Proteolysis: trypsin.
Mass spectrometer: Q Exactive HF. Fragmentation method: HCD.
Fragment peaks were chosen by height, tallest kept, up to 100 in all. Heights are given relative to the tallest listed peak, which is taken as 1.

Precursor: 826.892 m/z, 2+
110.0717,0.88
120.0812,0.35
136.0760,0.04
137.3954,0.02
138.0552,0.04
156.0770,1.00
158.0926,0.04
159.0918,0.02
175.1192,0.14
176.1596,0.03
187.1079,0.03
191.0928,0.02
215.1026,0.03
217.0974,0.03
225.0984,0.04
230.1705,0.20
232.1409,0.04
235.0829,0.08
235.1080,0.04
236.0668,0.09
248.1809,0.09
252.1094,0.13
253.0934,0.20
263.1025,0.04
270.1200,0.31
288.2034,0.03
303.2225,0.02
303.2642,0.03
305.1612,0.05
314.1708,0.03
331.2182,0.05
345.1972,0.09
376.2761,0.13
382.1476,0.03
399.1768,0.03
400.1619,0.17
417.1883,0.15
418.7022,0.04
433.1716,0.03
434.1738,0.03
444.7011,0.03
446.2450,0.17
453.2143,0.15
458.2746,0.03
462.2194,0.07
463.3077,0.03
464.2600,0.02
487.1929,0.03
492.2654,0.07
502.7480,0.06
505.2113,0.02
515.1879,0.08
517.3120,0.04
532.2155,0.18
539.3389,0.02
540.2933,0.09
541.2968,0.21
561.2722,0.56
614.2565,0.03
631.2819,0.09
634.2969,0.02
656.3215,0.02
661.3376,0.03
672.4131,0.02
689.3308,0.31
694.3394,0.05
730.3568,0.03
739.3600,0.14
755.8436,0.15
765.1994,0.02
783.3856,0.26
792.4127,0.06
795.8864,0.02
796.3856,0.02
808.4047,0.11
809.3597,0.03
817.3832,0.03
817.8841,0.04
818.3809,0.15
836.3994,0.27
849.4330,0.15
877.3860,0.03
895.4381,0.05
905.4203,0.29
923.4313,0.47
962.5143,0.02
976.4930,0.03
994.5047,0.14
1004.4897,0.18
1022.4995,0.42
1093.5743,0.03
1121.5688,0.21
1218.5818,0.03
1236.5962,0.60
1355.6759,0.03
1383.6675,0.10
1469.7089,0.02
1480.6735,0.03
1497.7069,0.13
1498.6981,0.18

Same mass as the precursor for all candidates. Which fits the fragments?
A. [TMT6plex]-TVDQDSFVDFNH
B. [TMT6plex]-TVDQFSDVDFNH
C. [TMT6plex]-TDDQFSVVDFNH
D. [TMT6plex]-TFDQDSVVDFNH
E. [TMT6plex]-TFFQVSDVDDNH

C; [TMT6plex]-TDDQFSVVDFNH. Tally of matched b and y ions: 11 for A, 11 for B, 18 for C, 15 for D and 5 for E.

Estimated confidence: firm, 99%
Matched peaks: 156.0770: y1; 270.1200: y2; 417.1883: y3; 532.2155: y4; 631.2819: y5; 730.3568: y6; 817.3832: y7; 331.2182: b1; 446.2450: b2; 561.2722: b3; 689.3308: b4; 836.3994: b5; 923.4313: b6; 1022.4995: b7; 1121.5688: b8; 1236.5962: b9; 1383.6675: b10; 1497.7069: b11; 252.1094: y2-H2O; 253.0934: y2-NH3; 399.1768: y3-H2O; 400.1619: y3-NH3; 515.1879: y4-NH3; 614.2565: y5-NH3; 905.4203: b6-H2O; 1004.4897: b7-H2O; 1218.5818: b9-H2O; 1480.6735: b11-NH3; 303.2225: a1; 661.3376: a4; 808.4047: a5; 895.4381: a6; 994.5047: a7; 1093.5743: a8; 1355.6759: a10; 1469.7089: a11; 817.8841: precursor-H2O^2; 818.3809: precursor-NH3^2; 187.1079: internal-SV; 215.1026: internal-VD; 217.0974: internal-FS-H2O; 235.1080: internal-FS; 263.1025: internal-DF; 314.1708: internal-VVD; 110.0717: H immonium; 120.0812: F immonium; 230.1705: whole tag; 1498.6981: b11 13C